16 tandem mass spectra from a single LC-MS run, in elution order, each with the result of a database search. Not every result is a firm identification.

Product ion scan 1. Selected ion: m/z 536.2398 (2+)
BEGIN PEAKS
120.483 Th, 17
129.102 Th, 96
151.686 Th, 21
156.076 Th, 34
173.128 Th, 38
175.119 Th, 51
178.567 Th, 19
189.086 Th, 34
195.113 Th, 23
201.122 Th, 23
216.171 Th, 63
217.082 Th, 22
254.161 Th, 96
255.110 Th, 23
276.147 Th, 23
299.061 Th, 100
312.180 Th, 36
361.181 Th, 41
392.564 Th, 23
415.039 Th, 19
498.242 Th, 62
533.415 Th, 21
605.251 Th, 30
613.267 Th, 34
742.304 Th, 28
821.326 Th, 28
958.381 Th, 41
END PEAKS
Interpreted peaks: nothing assigned
Proposed peptide: no peptide assigned
Observed mass: 1070.465 Da

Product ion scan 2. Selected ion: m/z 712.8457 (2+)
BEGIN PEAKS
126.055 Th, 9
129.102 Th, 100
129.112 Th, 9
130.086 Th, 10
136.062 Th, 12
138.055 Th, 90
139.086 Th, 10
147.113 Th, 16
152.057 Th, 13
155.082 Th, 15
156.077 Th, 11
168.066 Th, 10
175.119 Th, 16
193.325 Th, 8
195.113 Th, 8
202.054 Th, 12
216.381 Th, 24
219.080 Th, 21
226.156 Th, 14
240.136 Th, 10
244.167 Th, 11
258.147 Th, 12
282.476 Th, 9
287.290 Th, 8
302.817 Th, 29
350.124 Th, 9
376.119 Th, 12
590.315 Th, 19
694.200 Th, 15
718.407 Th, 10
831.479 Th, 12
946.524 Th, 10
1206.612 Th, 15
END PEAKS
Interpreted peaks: y1-H2O 129.10 | y1-NH3 130.09 | y1 147.11 | b2-CH4SO 155.08 | b2 219.08 | y2-H2O 258.15 | b3 350.12 | internal-MED 376.12 | y5 590.32 | y6 718.41 | y7 831.48 | y8 946.52 | y10 1206.61
Proposed peptide: AM[+15.9949]MEDLKGEKEK
Posterior probability: 90%
Runners-up: none
Observed mass: 1423.677 Da
Residues whose order the peaks leave open: A1-M2, G8-E11

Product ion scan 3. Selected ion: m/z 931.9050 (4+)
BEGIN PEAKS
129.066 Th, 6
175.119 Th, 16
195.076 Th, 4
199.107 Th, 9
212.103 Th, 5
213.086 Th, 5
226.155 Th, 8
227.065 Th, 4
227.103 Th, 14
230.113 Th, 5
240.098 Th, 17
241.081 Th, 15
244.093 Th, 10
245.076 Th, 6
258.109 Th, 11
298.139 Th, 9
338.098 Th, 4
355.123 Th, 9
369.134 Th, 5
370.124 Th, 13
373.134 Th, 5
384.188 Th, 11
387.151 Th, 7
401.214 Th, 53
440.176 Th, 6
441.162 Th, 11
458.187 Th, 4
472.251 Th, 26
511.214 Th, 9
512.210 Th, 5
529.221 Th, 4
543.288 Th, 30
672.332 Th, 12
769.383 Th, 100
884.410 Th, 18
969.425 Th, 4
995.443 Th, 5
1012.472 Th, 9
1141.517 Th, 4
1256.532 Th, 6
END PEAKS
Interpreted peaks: y1 175.12 | internal-PE-CO 199.11 | internal-DP 213.09 | internal-PK 226.16 | internal-DE-H2O 227.07 | internal-PE 227.10 | a2 230.11 | b2-H2O 240.10 | b2-NH3 241.08 | internal-QD 244.09 | internal-DE 245.08 | b2 258.11 | internal-PEA 298.14 | internal-EQD-H2O 355.12 | b3-NH3 370.12 | internal-EQD 373.13 | y3-NH3 384.19 | b3 387.15 | y3 401.21 | b4-H2O 440.18 | b4-NH3 441.16 | b4 458.19 | y4 472.25 | b5-H2O 511.21 | b5 529.22 | y5 543.29 | y6 672.33 | y7 769.38 | y8 884.41 | b17-NH3(2+) 969.43 | y9-NH3 995.44 | y9 1012.47 | y10 1141.52 | y11 1256.53
Proposed peptide: QEEAAPKQEQEREQGSEQEEQDEQDPEAAPER
Posterior probability: 90%
Runners-up: none
Observed mass: 3723.591 Da
Residues whose order the peaks leave open: Q1-E2, P6-Q21, P30-E31

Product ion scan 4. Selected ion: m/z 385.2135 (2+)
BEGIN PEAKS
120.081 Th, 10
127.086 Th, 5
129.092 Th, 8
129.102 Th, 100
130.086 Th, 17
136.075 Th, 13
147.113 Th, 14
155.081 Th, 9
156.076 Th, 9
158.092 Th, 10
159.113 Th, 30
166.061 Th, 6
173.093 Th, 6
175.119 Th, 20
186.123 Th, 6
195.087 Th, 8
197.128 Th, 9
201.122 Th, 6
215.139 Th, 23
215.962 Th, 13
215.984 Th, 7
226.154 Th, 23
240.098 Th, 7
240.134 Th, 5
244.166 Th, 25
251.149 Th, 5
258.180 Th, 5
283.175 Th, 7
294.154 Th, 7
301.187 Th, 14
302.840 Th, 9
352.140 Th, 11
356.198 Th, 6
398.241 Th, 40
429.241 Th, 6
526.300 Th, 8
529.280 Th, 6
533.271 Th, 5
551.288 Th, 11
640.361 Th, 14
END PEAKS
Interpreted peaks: y1-H2O 129.10 | y1-NH3 130.09 | y1 147.11 | y2-H2O 226.15 | y2 244.17 | y4 429.24 | y5 526.30
Proposed peptide: KDPNAPK
Posterior probability: 75%
Runners-up: none
Observed mass: 768.412 Da

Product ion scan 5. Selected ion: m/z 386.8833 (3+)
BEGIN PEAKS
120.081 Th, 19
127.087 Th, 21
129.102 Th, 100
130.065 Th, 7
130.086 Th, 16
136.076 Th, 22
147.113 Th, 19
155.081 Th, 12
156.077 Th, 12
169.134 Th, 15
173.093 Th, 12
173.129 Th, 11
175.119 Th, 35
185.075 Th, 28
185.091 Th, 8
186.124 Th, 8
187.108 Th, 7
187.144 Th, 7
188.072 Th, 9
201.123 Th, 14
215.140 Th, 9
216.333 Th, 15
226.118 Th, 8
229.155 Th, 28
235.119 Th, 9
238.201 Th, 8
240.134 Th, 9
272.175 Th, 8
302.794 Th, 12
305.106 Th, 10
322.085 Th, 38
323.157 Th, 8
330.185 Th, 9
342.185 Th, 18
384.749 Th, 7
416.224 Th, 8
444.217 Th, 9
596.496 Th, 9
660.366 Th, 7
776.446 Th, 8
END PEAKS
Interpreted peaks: nothing assigned
Proposed peptide: no reliable match
Observed mass: 1157.628 Da

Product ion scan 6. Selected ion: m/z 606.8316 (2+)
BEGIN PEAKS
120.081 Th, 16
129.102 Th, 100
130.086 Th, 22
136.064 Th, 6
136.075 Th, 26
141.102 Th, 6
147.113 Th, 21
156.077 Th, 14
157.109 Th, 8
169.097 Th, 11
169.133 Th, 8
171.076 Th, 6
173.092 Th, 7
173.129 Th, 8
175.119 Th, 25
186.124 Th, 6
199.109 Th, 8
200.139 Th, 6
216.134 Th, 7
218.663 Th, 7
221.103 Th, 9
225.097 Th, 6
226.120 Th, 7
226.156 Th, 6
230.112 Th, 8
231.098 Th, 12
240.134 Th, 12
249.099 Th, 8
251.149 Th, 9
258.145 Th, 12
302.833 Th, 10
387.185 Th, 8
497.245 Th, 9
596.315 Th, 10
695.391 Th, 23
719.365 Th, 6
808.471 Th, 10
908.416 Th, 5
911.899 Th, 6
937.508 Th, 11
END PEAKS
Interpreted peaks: y1-H2O 129.10 | y1-NH3 130.09 | y1 147.11 | y2-H2O 258.15 | y3-H2O 387.19 | b4 497.25 | b5 596.32 | b6 695.39 | b7 808.47 | b8 937.51
Proposed peptide: RQPDVVIEEK
Posterior probability: 95%
Runners-up: none
Observed mass: 1211.649 Da
Residues whose order the peaks leave open: R1-D4

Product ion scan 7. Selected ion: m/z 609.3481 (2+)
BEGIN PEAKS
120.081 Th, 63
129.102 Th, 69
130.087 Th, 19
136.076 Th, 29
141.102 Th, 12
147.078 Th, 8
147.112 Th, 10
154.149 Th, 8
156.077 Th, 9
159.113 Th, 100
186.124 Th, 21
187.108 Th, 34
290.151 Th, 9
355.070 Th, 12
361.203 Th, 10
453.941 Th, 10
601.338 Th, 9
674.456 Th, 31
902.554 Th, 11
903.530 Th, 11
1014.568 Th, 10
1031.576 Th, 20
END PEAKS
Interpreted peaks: nothing assigned
Proposed peptide: unassigned
Observed mass: 1216.682 Da

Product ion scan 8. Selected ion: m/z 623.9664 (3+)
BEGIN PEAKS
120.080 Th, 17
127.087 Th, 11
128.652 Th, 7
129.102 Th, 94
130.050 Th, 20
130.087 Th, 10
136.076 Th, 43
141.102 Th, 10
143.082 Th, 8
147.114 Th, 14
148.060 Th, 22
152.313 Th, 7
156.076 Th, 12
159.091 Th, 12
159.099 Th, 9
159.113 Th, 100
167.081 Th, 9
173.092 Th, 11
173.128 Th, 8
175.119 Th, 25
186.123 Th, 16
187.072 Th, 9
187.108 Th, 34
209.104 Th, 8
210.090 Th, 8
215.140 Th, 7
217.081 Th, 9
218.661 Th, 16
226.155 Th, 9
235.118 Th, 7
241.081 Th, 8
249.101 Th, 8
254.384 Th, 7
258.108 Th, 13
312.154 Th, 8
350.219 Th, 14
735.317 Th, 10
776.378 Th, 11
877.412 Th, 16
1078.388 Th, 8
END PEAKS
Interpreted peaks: nothing assigned
Proposed peptide: unidentified
Observed mass: 1868.877 Da

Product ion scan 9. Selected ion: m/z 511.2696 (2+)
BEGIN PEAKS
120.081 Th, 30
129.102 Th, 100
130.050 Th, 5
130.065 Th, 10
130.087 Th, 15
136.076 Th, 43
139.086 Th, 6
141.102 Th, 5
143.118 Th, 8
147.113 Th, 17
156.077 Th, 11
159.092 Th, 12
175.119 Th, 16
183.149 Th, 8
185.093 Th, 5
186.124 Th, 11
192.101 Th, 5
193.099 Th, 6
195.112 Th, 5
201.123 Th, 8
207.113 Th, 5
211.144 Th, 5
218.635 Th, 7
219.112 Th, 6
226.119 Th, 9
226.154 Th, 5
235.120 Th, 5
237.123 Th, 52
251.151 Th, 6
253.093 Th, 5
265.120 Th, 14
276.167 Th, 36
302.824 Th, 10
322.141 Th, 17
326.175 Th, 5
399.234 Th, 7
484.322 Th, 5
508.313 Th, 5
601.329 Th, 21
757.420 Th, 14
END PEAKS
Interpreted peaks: immonium Y 136.08 | y1 175.12 | a2 237.12 | b2 265.12 | y2 276.17 | b3 322.14 | y5 601.33 | y7 757.42
Proposed peptide: TYGVPLDTR
Posterior probability: 80%
Runners-up: none
Observed mass: 1020.525 Da

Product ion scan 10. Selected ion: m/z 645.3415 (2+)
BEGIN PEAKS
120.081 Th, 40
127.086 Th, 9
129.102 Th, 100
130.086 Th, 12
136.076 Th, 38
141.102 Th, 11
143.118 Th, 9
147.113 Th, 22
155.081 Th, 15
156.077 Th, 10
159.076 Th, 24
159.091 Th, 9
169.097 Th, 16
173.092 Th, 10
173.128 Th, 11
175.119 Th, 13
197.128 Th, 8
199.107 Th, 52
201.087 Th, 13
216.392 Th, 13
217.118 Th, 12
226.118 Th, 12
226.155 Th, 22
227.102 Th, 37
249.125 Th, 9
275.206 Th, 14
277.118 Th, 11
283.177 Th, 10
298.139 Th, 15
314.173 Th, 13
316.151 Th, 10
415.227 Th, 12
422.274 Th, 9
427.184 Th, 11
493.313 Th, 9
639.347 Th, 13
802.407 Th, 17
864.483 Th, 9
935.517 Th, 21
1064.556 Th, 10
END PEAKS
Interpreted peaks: immonium F 120.08 | y1-H2O 129.10 | y1-NH3 130.09 | y1 147.11 | b3 226.12 | y2 275.21 | internal-APE 298.14 | internal-AEI 314.17 | y3 422.27 | internal-PEAE 427.18 | y4 493.31 | y7 864.48 | y8 935.52 | y9 1064.56
Proposed peptide: GAPEAEIEAFKK
Posterior probability: 99%
Runners-up: none
Observed mass: 1288.668 Da
Residues whose order the peaks leave open: G1-P3, E6-E8

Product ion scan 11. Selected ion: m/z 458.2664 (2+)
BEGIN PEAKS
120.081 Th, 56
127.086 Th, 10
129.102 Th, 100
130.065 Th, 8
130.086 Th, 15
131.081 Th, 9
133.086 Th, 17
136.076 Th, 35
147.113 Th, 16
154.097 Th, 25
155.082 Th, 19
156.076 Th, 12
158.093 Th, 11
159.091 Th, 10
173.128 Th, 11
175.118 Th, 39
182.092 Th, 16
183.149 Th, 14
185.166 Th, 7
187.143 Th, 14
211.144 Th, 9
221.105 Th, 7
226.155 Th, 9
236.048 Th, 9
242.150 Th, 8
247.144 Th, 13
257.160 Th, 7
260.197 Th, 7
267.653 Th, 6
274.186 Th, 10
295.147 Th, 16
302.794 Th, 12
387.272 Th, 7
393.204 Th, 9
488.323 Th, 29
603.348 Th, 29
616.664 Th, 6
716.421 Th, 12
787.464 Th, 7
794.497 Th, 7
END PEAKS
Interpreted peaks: y1-NH3 158.09 | y1 175.12 | b2-H2O 182.09 | y2-NH3 257.16 | y2 274.19 | y3 387.27 | y4 488.32 | y5 603.35 | y6 716.42 | y7 787.46
Proposed peptide: QALDTLVR
Posterior probability: 99%
Runners-up: none
Observed mass: 914.518 Da
Residues whose order the peaks leave open: none

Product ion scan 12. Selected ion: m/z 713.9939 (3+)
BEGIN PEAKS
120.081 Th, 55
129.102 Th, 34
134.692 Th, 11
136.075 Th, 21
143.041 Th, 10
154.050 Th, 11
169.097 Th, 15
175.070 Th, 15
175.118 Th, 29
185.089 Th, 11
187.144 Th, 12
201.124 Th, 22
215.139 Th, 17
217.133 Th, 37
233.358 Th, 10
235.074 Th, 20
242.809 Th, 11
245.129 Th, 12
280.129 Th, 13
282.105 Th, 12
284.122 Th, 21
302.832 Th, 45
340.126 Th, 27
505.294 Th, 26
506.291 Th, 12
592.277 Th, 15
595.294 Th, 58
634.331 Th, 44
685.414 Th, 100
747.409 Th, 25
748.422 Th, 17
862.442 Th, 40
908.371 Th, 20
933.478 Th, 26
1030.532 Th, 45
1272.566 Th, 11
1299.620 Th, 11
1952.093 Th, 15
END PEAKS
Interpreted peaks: immonium F 120.08 | a2 175.07 | y1 175.12 | b3-H2O 282.11 | internal-DPA 284.12 | y4 505.29 | internal-PFSM[+15.9949]I 592.28 | y5 634.33 | y6 747.41 | y7 862.44 | y8 933.48 | y9 1030.53
Proposed peptide: DSPFSM[+15.9949]ISNDPADIEAMKR
Posterior probability: 90%
Runners-up: none
Observed mass: 2138.960 Da
Residues whose order the peaks leave open: D1-D10, A16-K18

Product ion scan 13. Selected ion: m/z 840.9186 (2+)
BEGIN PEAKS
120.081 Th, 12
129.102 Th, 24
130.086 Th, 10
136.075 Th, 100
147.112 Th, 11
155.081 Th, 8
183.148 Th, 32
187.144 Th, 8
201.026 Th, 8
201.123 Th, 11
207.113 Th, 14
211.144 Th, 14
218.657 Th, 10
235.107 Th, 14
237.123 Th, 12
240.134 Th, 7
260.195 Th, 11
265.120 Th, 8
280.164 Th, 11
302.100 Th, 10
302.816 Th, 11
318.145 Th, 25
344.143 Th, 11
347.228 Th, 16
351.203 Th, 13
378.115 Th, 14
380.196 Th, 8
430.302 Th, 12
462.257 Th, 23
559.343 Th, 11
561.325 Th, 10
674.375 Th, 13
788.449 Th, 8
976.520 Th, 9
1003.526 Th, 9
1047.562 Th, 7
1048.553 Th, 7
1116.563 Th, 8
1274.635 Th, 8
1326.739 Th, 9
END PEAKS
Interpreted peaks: nothing assigned
Proposed peptide: unidentified
Observed mass: 1679.823 Da

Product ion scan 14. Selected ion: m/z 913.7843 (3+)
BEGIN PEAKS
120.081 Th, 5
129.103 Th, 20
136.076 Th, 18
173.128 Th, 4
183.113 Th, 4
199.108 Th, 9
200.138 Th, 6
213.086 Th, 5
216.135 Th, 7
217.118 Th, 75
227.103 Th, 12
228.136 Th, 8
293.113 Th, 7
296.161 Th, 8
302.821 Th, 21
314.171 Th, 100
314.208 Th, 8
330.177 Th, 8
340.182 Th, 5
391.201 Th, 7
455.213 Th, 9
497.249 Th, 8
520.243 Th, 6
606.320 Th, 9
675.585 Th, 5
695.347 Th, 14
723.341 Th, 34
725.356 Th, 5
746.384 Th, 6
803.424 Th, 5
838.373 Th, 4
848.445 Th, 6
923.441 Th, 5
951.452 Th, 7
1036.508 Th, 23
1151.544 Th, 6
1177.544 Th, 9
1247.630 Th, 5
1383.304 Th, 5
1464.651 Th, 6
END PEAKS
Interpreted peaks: nothing assigned
Proposed peptide: unassigned
Observed mass: 2738.331 Da

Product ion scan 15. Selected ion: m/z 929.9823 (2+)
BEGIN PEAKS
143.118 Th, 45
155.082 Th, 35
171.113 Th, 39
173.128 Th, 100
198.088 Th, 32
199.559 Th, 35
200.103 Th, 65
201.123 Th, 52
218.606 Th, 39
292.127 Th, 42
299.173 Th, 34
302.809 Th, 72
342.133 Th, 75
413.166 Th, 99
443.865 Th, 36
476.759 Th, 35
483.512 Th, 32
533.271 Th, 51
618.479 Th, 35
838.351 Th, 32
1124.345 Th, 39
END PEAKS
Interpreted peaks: nothing assigned
Proposed peptide: unidentified
Observed mass: 1857.950 Da

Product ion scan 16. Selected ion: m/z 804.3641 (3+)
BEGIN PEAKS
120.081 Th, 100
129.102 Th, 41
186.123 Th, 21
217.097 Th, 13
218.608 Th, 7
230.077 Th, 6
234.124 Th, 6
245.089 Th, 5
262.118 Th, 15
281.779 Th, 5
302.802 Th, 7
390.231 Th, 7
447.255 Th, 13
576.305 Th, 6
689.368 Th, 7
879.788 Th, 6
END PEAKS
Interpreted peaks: immonium F 120.08 | internal-GK 186.12 | internal-ND 230.08 | a2 234.12 | b2-NH3 245.09 | b2 262.12 | y4 390.23 | y5 447.26 | y6 576.31
Proposed peptide: FNDSSADFGRDFFTDLEGKGSV
Posterior probability: 60%
Runners-up: none
Observed mass: 2410.070 Da

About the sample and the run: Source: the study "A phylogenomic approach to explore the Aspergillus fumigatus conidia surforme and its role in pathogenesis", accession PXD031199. Sample details: material: conidial surface peptides (trypsin shaving); medium: potato dextrose agar. Peptides were produced with trypsin as the protease. Instrument: Q Exactive HF.